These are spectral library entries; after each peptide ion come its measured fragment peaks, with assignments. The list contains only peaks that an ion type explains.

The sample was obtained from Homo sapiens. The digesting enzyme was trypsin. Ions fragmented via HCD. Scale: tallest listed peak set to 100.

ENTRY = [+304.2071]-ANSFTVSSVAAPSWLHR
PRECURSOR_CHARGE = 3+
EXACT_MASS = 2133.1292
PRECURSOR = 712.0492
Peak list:
110.071[30] immonium H
120.081[100] immonium F
141.102[10] internal AP-CO
159.091[13] immonium W
169.097[13] internal AP
173.128[11] internal TV-CO
175.119[48] y1
187.107[9] internal VS
201.123[10] internal TV
256.129[13] internal APS
295.152[11] y2-NH3
305.215[18] whole tag
312.178[16] y2
376.253[15] b1
398.217[12] y6 2+
490.296[25] b2
559.316[13] b3-H2O
577.327[67] b3
611.339[10] y4
696.402[13] a4
698.369[13] y5
724.396[57] b4
778.403[11] y6-NH3
795.424[78] y6
807.432[72] b5-H2O
825.443[62] b5
866.460[36] y7
937.498[68] y8
938.500[69] y8 13C
1036.566[14] y9
1080.561[16] b8-H2O
1081.566[19] b8-H2O 13C
1123.598[15] y10
1210.628[20] y11
ID confidence: confident, 99%

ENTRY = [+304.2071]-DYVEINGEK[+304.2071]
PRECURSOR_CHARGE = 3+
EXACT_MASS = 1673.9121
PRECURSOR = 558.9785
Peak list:
136.075[11] immonium Y
144.076[4] internal NG-CO
159.076[3] internal GE-CO
172.071[8] internal NG
187.071[3] internal GE
228.134[6] internal IN
229.118[2] internal VE
281.681[3] y2-H2O 2+
285.155[2] internal ING
301.114[2] internal NGE
305.215[10] whole tag
420.243[37] b1
451.322[58] y1
555.311[12] a2
562.353[5] y2-H2O
580.365[13] y2
583.306[86] b2
619.374[3] y3-H2O
637.386[35] y3
654.379[14] a3
682.375[65] b3
734.403[18] y4-NH3
751.428[21] y4
783.423[14] a4
811.417[100] b4
847.489[5] y5-NH3
864.512[2] y5
896.508[2] a5
924.504[5] b5
ID confidence: confident, 99%

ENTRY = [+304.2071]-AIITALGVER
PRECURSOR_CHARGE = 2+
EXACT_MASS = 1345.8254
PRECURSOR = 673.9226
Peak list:
112.087[8] immonium R-NH3
158.092[8] y1-NH3
175.119[100] y1
287.135[16] y2-NH3
305.216[17] whole tag
348.258[14] a1
376.253[50] b1
489.337[30] b2
602.422[19] b3
644.373[8] y6
685.461[8] b4-H2O
703.467[17] b4
745.421[13] y7
774.508[18] b5
858.500[11] y8
944.611[11] b7
971.580[8] y9
ID confidence: confident, 99%

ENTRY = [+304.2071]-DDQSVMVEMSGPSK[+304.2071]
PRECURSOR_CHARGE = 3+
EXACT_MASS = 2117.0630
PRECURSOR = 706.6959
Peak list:
155.081[3] internal GP
157.097[4] internal PS-CO
185.092[6] internal PS
201.123[5] internal VE-CO
203.121[17] internal VM-CO
229.118[13] internal VE
231.116[11] internal VM
305.215[13] whole tag
318.207[28] y3 2+
346.719[4] y4 2+
360.159[7] internal MVE
392.248[4] a1
420.243[7] b1
451.322[41] y1
520.343[4] y2-H2O
535.269[13] b2
538.353[32] y2
635.406[62] y3
663.328[19] b3
692.427[50] y4
722.364[5] a4
732.349[63] b4-H2O
750.360[63] b4
761.449[7] y5-H2O
779.459[35] y5
821.432[13] a5
831.417[18] b5-H2O
849.428[100] b5
910.502[10] y6
952.469[5] a6
980.468[65] b6
1039.548[4] y7
1079.536[11] b7
1208.576[12] b8
ID confidence: confident, 99%

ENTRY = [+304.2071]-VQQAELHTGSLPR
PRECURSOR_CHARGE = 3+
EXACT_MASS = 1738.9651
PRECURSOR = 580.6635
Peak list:
110.071[100] immonium H
112.087[4] immonium R-NH3
158.092[4] y1-NH3
175.119[13] y1
201.087[6] internal AE
223.155[3] internal LH-CO
239.114[8] internal HT
246.108[3] internal TGS
251.150[8] internal LH
255.145[27] y2-NH3
272.171[14] y2
305.215[11] whole tag
375.206[19] y7-H2O 2+
376.288[6] a1
384.211[11] y7 2+
385.256[3] y3
404.284[38] b1
431.747[4] y8-H2O 2+
472.287[5] y4
529.308[41] y5
532.342[41] b2
574.657[7] precursor-H2O 3+
612.345[7] y6-H2O
630.355[82] y6
660.340[4] y12-NH3 2+
660.401[26] b3
669.359[4] b10-H2O 2+
703.445[3] a4
731.439[23] b4
749.400[9] y7-H2O
767.414[55] y7
832.488[6] a5
843.452[4] b5-NH3
860.480[51] b5
880.497[19] y8
973.565[22] b6
1009.539[15] y9
1080.577[15] y10
1191.619[4] y11-NH3
1208.637[6] y11
1319.671[4] y12-NH3
1336.697[7] y12
ID confidence: confident, 99%

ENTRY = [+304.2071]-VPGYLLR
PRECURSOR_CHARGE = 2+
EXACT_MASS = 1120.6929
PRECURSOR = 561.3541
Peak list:
112.087[9] immonium R-NH3
136.075[35] immonium Y
158.092[14] y1-NH3
175.119[100] y1
271.176[17] y2-NH3
288.203[9] y2
305.215[23] whole tag
318.145[52] internal PGY
334.175[4] internal GYL
376.288[29] a1
384.260[8] y3-NH3
401.286[5] y3
404.283[74] b1
431.228[43] internal PGYL
544.311[23] internal PGYLL
558.357[31] b3
621.372[4] y5
693.427[13] a4
701.396[43] y6-NH3
718.422[88] y6
721.420[44] b4
834.504[19] b5
ID confidence: confident, 99%